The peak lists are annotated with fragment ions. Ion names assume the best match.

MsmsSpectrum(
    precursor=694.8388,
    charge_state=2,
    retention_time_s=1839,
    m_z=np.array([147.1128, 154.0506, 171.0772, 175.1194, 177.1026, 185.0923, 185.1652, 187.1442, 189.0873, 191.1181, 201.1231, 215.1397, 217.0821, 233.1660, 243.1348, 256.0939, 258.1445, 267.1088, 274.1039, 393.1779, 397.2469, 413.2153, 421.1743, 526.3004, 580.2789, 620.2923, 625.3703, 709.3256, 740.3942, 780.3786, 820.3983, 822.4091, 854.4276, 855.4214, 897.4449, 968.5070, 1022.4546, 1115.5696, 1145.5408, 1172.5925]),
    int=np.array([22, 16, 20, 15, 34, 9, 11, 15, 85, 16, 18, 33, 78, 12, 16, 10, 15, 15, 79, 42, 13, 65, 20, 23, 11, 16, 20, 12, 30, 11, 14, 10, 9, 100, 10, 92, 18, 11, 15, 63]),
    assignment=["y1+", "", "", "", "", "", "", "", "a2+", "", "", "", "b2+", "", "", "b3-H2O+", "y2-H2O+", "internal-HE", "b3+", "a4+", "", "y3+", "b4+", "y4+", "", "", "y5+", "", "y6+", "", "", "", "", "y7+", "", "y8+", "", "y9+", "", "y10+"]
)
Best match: SEGFIDDVLHEK (99%)
Modified residues: none
Chemical formula: C61H93N15O22
Theoretical neutral mass: 1387.6620 Da
Cleavages seen: 9 of 11
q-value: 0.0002
Measured neutral mass: 1387.663 Da
Order taken from the database: S1-E2, H10-E11

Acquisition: Recorded for this sample: organism: Plasmodium falciparum; strain: NF54; extract: streptavidin pull-down of biotinylated proteins; method: nanoLC-MS/MS Orbitrap Exploris 480 DDA positive mode. Digest: trypsin. Fragmentation: HCD.